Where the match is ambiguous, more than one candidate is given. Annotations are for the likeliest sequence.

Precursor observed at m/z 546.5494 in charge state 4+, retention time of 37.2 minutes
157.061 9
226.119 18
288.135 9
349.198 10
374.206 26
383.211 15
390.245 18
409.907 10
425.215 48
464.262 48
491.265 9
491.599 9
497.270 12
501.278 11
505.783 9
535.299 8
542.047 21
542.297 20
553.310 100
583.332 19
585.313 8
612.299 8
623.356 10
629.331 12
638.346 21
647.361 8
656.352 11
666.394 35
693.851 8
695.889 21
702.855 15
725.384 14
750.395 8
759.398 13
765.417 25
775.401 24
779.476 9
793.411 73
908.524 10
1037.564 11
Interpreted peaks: 425.215 (y3), 553.310 (y4), 666.394 (y5), 779.476 (y6), 390.245 (y6²⁺), 908.524 (y7), 1037.564 (y8), 583.332 (y9²⁺), 647.361 (y10²⁺), 695.889 (y11²⁺), 464.262 (y11³⁺), 623.356 (y15³⁺), 585.313 (b4), 656.352 (b5), 793.411 (b6), 702.855 (b11²⁺), 759.398 (b12²⁺), 535.299 (y4-H2O), 775.401 (b6-H2O), 629.331 (b10-H2O²⁺), 693.851 (b11-H2O²⁺), 750.395 (b12-H2O²⁺), 288.135 (a2), 765.417 (a6), 542.047 (precursor-H2O⁴⁺), 542.297 (precursor-NH3⁴⁺), 226.119 (internal PQ), 612.299 (internal PQKEE), 725.384 (internal PQKEEL)
Candidates:
* EWIRAHPQKEELIKSRY	almost certain, 99%
Chemical formula: C99H155N29O27
Error: +1.7 ppm
Bond coverage: 12 of 16
Protein match: Uncharacterized protein (HERILL_LOCUS5471, A0A7R8UKB6)

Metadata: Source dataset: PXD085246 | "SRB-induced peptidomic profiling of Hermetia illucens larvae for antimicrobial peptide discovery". Organism: Hermetia illucens. The sample: material: whole larvae; time: fifth-instar larvae, 24 h after challenge; treatment: untreated control; extract: 8 M urea lysate, ultrafiltration filtrate (peptides). Digestion: none; peptides measured without protease treatment. Instrument used: Q Exactive HF-X. Fragmentation used: HCD.